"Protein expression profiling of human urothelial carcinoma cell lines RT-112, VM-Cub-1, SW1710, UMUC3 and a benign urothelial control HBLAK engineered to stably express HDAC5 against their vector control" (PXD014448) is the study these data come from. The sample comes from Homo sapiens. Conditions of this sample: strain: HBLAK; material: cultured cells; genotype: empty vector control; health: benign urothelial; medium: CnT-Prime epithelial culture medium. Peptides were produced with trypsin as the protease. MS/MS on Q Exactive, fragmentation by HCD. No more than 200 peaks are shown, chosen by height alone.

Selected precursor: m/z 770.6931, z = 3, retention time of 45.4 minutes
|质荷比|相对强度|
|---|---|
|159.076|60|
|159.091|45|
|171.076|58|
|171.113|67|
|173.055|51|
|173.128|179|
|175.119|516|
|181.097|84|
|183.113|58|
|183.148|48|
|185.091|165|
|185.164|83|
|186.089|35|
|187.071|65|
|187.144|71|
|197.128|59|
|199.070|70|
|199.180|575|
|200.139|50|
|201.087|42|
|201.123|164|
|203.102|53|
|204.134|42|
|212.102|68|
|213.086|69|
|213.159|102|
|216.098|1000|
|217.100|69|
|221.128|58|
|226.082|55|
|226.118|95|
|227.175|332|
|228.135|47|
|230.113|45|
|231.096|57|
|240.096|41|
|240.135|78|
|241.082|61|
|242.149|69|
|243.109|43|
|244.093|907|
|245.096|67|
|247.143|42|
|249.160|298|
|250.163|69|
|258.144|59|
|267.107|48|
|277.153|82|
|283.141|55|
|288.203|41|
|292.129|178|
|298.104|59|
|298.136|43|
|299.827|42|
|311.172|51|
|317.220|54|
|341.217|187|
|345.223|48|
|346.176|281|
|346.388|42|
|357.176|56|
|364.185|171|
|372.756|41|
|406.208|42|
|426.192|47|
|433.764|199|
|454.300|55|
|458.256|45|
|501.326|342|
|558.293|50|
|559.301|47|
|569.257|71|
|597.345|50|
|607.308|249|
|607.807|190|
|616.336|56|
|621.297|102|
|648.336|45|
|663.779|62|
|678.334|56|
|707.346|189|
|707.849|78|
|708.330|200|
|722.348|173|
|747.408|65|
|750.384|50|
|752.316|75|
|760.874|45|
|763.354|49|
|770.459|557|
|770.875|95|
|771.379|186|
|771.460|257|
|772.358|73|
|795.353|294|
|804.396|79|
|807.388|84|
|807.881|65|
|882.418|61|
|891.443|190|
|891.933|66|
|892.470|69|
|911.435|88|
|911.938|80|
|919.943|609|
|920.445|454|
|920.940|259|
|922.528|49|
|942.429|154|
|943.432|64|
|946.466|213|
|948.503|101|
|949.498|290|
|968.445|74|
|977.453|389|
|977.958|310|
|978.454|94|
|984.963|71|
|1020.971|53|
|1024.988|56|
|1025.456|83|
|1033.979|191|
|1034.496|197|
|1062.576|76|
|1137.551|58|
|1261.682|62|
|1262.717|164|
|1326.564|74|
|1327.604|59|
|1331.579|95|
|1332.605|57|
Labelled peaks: 173.055 b1+, 175.119 y1+, 216.098 a2+, 217.100 a2+ isotope, 226.082 b2-H2O+, 226.118 internal GPA, 240.135 internal PAA, 244.093 b2+, 245.096 b2+ isotope, 357.176 b3+, 501.326 y4+, 569.257 internal PAAEAE, 607.308 y10++, 607.807 y10++ isotope, 707.346 y12++, 707.849 y12++ isotope, 763.354 y13-NH3++, 807.388 y14++, 882.418 y16-H2O++, 911.435 y17-NH3++, 911.938 y17-NH3++ isotope, 919.943 y17++, 920.445 y17++ isotope, 920.940 y17++ 2nd isotope, 977.453 y18++, 977.958 y18++ isotope, 978.454 y18++ 2nd isotope, 1024.988 y19-H2O++
Peptide call: [Carbamidomethyl]-DALDGPAAEAEPEHSFDGLRR
Match probability: 85%
Modifications: carbamidomethylation on the N-terminus | Calculated mass: 2309.0673 Da | Cleavages seen: 9 of 20 | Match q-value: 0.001 | From protein: Plectin (PLEC, Q15149) | Taxon: Homo sapiens | Precursor neutral mass: 2309.057 Da | Stretches of unproven order: G5-A7, A8-E9, A10-E11, P12-D17, G18-R20